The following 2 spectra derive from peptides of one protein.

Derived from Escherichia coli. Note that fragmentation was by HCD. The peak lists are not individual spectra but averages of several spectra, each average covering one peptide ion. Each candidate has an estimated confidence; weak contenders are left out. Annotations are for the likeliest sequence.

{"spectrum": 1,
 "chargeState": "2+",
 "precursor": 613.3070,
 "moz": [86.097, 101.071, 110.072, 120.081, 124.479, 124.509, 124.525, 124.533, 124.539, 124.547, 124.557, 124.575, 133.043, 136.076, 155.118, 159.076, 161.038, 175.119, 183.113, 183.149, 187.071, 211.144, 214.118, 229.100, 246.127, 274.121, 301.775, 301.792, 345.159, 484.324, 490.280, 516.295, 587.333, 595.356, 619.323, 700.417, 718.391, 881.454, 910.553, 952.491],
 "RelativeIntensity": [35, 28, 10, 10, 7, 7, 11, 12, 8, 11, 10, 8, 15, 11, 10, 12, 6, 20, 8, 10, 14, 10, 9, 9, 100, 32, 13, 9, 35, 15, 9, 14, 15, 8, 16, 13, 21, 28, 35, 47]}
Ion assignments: a_2 246.13, y_8 952.49, b_3 345.16, imm(L/I) 86.10, b_2 274.12, y_7 881.45, y_6 718.39, y_1 175.12, y_5 619.32, a_1 133.04, imm(Y) 136.08, y_4 490.28
Best match: C(+57.02)LAYVEMLAR
Estimated confidence: 99%
Next best: -

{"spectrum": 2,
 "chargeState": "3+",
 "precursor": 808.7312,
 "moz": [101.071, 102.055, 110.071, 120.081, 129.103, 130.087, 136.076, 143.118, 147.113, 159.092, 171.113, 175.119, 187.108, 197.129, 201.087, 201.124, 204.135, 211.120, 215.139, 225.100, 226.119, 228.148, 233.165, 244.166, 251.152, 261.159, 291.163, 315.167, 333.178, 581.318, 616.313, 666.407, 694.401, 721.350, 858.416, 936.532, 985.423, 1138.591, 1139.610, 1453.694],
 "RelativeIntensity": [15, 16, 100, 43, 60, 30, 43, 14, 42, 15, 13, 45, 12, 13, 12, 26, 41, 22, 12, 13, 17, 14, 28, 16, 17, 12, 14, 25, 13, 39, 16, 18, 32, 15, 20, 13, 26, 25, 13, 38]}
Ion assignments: imm(H) 110.07, y_1-H2O 129.10, y_1 147.11, y_2 204.14, b_5 581.32, b_13 1453.69, b_6 694.40, y_1-NH3 130.09, b_10 1138.59, y_3-H2O 315.17, b_2-NH3 211.12, y_7 858.42, a_6 666.41, internal IH 251.15, internal PQ 226.12, imm(E) 102.06, y_6 721.35, imm(Q) 101.07, imm(W) 159.09, b_5++ 291.16, b_2 228.15, y_3 333.18, b_8 936.53, b_10 13C 1139.61, y_2-NH3 187.11, internal AE 201.09
Best match: ARPQQILESDAEDIHS(+15.99)WVEGK
Estimated confidence: 99%
Next best: -

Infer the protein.
Argininosuccinate lyase (argH, P11447).

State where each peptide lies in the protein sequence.
ARPQQILESDAEDIHSWVEGK (71-91), CLAYVEMLAR (169-178).

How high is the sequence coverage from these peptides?
31 of 457 residues; coverage 7%.